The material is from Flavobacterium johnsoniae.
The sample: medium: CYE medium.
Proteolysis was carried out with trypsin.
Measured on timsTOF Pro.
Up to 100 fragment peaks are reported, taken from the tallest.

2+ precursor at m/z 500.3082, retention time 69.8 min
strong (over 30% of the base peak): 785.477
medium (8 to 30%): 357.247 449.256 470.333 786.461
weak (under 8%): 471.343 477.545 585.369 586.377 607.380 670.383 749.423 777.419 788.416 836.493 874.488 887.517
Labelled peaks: 357.247 y3 +PLK, 470.333 y4 +I, 585.369 y5 +D, 785.477 y7 +SI
Proposed sequence: TISIDIPLK
Confidence: 99%
Also possible: none in contention
Molecular formula: C46H82N10O14
Calculated monoisotopic mass: 998.6012 Da
Explained intensity: 69%